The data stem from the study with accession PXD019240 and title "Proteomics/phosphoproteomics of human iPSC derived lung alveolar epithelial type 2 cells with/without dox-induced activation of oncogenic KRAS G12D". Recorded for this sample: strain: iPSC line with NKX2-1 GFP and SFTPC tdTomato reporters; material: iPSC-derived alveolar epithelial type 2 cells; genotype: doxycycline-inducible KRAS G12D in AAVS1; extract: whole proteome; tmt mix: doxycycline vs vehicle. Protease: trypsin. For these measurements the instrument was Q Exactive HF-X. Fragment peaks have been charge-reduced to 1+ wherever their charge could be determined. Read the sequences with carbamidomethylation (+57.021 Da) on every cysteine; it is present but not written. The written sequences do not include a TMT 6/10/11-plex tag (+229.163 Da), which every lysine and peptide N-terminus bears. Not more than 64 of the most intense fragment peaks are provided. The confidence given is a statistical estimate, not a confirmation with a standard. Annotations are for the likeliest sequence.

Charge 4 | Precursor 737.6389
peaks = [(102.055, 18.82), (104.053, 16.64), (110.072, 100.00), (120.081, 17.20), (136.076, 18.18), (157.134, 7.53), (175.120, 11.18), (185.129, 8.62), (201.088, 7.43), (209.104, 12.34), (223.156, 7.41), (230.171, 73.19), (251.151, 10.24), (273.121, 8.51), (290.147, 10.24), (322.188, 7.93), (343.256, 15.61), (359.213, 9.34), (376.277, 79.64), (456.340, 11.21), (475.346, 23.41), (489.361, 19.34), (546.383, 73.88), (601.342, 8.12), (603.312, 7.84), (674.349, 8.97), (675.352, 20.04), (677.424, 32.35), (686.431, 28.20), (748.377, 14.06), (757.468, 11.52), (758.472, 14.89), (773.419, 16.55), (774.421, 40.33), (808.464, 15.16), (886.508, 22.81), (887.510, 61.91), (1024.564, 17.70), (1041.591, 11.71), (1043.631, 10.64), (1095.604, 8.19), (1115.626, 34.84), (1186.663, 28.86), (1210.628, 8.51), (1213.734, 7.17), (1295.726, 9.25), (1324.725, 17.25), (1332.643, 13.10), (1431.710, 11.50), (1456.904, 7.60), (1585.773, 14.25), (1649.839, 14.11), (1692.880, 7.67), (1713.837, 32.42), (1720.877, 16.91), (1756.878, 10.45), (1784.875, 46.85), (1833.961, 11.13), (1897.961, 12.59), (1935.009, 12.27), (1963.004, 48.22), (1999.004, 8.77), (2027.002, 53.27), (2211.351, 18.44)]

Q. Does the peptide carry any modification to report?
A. Yes, this peptide carries oxidation on M4.

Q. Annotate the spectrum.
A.
m/z 376.28: y(1)
m/z 489.36: y(2)
m/z 546.38: y(3)
m/z 677.42: y(4)
m/z 808.46: y(5)
m/z 359.21: b(1)
m/z 601.34: b(3)
m/z 748.38: b(4)
m/z 1585.77: b(12)
m/z 1713.84: b(13)
m/z 1784.88: b(14)
m/z 1897.96: b(15)
m/z 2027.00: b(16)
m/z 1649.84: b(13)-CH4SO
m/z 1720.88: b(14)-CH4SO
m/z 1833.96: b(15)-CH4SO
m/z 1963.00: b(16)-CH4SO
m/z 1756.88: a(14)
m/z 1999.00: a(16)
m/z 102.06: immonium E
m/z 104.05: immonium M
m/z 230.17: tag ion

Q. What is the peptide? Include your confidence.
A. {"EIEM(ox)ASEERPPAQALEIMMGLK": 0.99}

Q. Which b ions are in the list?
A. b1, b3, b4, b12, b13, b14, b15 and b16.